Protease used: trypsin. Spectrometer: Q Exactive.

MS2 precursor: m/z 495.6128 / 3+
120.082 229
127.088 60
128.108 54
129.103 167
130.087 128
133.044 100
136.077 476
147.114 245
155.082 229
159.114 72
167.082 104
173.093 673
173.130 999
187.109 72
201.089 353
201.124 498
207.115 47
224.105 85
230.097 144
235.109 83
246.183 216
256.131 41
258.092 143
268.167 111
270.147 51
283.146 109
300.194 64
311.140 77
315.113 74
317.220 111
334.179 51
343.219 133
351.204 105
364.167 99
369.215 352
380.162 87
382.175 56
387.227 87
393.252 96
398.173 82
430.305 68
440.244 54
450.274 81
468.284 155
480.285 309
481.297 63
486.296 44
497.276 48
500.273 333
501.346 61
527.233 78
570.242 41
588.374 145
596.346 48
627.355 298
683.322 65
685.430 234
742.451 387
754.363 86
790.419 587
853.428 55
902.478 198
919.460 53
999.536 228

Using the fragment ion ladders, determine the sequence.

With m/z 495.6128 and charge 3+, the precursor has a neutral mass of 1483.817 Da.

In the y series, reading runs from the C-terminus and begins at water plus a proton (19.018):
y1 147.114: +128.096 = K
y2 246.183: +99.069 = V
y3 317.220: +71.037 = A
y4 430.305: +113.085 = L/I
y5 501.346: +71.041 = A
y6 588.374: +87.028 = S
y7 685.430: +97.056 = P
y8 742.451: +57.021 = G
y9 902.478: +160.027 = C(+57.02)
y10 999.536: +97.058 = P
Step from the final y ion to the whole peptide (MH+): 485.29 = unidentified residues

b series from the N-terminal end, starting value H+ (1.007):
b2 201.124: +200.117 = perhaps L/I + S, or T + V (order unknown)
b3 300.194: +99.070 = V
b4 387.227: +87.033 = S
b5 486.296: +99.069 = V

The steps fix [200.117 Da]VSVPC(cam)GPSALAVK, where a mass stands for residues that they leave open. Each L may be isoleucine.

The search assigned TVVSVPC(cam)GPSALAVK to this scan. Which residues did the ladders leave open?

200.117 Da is TV, whose residues add up to 200.116.
Total: 1483.807 Da calculated, 1483.817 Da from the precursor.

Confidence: near certain
Marked peaks: 127.09 [internal GP-CO], 129.10 [y1-H2O], 130.09 [y1-NH3], 133.04 [C(cam) immonium], 147.11 [y1], 155.08 [internal GP], 159.11 [y3(2+)], 173.13 [a2], 187.11 [internal VS], 201.12 [b2], 230.10 [internal PC(cam)-CO], 246.18 [y2], 256.13 [internal PSA], 258.09 [internal PC(cam)], 300.19 [b3], 315.11 [internal PC(cam)G], 317.22 [y3], 343.22 [y7(2+)], 369.22 [b4-H2O], 387.23 [b4], 430.31 [y4], 468.28 [b5-H2O], 486.30 [b5], 500.27 [y10(2+)], 501.35 [y5], 570.24 [internal PC(cam)GPSA], 588.37 [y6], 685.43 [y7], 742.45 [y8], 902.48 [y9], 999.54 [y10]